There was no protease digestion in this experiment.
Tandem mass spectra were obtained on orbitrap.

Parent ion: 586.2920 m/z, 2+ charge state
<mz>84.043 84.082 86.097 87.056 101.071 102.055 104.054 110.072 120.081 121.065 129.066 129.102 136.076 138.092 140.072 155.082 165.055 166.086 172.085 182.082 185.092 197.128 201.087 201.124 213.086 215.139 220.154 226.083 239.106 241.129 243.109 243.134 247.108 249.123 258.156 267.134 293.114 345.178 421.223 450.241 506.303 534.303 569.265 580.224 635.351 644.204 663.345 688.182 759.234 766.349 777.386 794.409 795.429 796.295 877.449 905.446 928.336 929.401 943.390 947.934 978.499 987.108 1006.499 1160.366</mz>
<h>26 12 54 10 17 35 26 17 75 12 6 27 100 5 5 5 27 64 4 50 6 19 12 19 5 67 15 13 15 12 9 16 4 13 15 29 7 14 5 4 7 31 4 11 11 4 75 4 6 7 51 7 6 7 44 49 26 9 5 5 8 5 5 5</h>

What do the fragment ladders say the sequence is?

For the precursor at m/z 586.2920 in charge state 2+, the neutral mass is 1170.569 Da.

The b series goes from the N-terminus, and its starting value is a proton (1.007):
b2 258.156: +257.149 = a gap, perhaps E + K, or R + T
b3 421.223: +163.067 = Y
b4 534.303: +113.080 = L/I
b5 663.345: +129.042 = E
b6 777.386: +114.041 = N
b7 905.446: +128.060 = Q
b8 1006.499: +101.053 = T
How far from the last b ion to MH+ minus water? 147.07 = F

So far the sequence reads (257.149 Da)YLENQTF, with masses in place of the unread parts. Any L could be I.

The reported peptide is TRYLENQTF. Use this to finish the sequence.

257.149: TR, 257.149 by calculation
Its calculated mass is 1170.567 Da, and the precursor gives 1170.569.

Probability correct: 99%
Annotation: 84.043 [imm(E-H2O)]; 86.097 [imm(L/I)]; 87.056 [imm(N)]; 101.071 [imm(Q)]; 102.055 [imm(E)]; 120.081 [imm(F)]; 136.076 [imm(Y)]; 166.086 [y1]; 215.139 [internal LE-CO]; 241.129 [b2-NH3]; 243.109 [internal NQ]; 243.134 [internal LE]; 249.123 [y2-H2O]; 258.156 [b2]; 267.134 [y2]; 421.223 [b3]; 534.303 [b4]; 635.351 [a5]; 663.345 [b5]; 777.386 [b6]; 877.449 [a7]; 905.446 [b7]; 978.499 [a8]; 1006.499 [b8]